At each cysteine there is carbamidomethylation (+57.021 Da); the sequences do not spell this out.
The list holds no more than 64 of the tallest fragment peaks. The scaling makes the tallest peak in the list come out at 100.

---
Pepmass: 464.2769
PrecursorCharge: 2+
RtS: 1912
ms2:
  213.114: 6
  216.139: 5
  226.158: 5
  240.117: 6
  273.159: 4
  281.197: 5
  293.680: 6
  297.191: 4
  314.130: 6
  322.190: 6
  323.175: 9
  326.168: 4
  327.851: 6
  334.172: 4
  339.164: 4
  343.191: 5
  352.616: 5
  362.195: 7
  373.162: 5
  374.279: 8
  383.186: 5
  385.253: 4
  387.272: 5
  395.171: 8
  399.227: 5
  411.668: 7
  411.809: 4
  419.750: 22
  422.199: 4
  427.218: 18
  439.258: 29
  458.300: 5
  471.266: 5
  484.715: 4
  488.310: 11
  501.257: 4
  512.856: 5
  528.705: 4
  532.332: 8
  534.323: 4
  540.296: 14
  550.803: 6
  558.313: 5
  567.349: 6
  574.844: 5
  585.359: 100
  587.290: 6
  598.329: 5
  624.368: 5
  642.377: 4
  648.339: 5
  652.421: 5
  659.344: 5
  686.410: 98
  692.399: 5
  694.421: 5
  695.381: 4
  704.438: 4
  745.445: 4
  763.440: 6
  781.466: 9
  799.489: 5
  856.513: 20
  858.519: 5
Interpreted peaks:
488.31	y4
585.36	y5 +P
686.41	y6 +T
799.49	y7 +L
856.51	y8 +G
343.19	b4
567.35	y5-H2O
781.47	y7-H2O
419.75	y8-H2O++
763.44	b8-H2O
326.17	int(PDI)
427.22	int(LTPD)
439.26	int(PDII)
Putative peptide: AGLTPDIIK
P(correct): 0.75
Alternatives: AGLTPDILK (confidence 0.25)
Leucine and isoleucine cannot be told apart here.
Observed mass: 926.539 Da

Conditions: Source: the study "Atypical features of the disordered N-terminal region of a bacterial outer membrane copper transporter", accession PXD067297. Biological source: Caulobacter vibrioides NA1000. Enzymatic digestion was performed using trypsin. Instrument = timsTOF Pro.